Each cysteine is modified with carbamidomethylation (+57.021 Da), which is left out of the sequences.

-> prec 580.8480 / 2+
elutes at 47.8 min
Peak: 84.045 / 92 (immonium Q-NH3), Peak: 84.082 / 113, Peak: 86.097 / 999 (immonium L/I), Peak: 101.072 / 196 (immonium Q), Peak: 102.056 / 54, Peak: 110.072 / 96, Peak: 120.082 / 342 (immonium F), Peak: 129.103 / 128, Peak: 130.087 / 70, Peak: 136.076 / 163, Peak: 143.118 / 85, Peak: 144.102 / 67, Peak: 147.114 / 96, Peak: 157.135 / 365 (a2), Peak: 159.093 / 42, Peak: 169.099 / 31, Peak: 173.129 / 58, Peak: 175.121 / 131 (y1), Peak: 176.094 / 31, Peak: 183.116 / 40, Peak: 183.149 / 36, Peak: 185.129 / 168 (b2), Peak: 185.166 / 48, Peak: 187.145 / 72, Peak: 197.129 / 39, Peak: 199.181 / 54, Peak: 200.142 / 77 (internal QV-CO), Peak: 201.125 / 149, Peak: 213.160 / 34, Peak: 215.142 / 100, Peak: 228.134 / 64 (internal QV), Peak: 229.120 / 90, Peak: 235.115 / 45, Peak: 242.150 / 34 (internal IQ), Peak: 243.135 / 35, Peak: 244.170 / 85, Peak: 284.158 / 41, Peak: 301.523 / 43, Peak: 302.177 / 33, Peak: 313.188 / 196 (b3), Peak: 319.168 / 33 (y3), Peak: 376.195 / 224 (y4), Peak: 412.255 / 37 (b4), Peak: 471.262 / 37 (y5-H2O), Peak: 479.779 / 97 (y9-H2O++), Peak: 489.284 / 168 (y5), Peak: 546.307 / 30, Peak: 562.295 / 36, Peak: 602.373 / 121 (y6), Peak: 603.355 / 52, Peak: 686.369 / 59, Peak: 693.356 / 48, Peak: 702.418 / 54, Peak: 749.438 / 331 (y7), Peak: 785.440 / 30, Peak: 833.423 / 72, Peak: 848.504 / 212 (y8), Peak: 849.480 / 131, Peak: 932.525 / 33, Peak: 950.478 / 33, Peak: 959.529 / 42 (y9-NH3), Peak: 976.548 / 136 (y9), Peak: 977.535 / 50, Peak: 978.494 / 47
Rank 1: AIQVFLLGGSR
P(correct): 0.99
PTMs: none | Formula: C53H89N15O14 | Mass error: +8.7 ppm | Bonds covered: 8 of 10 | Protein match: Laminin subunit alpha-5 (LAMA5, O15230) | Residues: 3026-3036 | Protein's organism: Homo sapiens | Order not shown by the fragments: A1-I2, G9-S10

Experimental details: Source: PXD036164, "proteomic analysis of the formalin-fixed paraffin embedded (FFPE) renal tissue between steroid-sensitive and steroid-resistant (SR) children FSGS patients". The analysed material came from Homo sapiens. Sample details: material: kidney biopsy, formalin-fixed paraffin-embedded; clinical group: focal segmental glomerulosclerosis (children). The proteins underwent trypsin digestion. Instrument and fragmentation method: Q Exactive HF, HCD.